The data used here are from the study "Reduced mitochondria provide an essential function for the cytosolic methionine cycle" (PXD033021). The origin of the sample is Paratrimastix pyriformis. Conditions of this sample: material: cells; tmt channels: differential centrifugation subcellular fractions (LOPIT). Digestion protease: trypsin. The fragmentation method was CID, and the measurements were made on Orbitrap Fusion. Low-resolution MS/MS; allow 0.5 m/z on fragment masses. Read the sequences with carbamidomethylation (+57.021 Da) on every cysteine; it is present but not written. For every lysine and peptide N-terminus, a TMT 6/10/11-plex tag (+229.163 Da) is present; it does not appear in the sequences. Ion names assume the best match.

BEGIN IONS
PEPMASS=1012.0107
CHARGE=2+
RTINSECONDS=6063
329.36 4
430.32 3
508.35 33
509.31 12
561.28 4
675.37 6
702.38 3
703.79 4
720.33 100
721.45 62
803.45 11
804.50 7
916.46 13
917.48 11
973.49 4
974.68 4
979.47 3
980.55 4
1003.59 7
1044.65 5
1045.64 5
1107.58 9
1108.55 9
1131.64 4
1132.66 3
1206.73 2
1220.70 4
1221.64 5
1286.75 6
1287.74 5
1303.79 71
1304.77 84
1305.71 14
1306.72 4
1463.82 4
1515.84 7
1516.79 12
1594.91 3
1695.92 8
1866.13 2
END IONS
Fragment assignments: 329.36 is b1 | 430.32 is b2 | 508.35 is y4 | 509.31 is y4 iso1 | 561.28 is b3 | 675.37 is b4 | 702.38 is y6-H2O | 720.33 is y6 | 803.45 is b5 | 804.50 is b5 iso1 | 916.46 is b6 | 973.49 is b7 | 979.47 is y9 | 1044.65 is b8 | 1107.58 is y11 | 1131.64 is b9 | 1132.66 is b9 iso1 | 1220.70 is y12 | 1286.75 is b11-NH3 | 1287.74 is b11-NH3 iso1 | 1303.79 is b11 | 1515.84 is b13
Rank 1: VTMNQIGASGDPDLYGR
ID confidence: 99%
Next best: none
Elemental formula: C83[13C]4H140N23[15N]O29S
Monoisotopic mass: 2022.0043 Da
Bonds covered: 11 of 16
Neutral mass: 2022.007 Da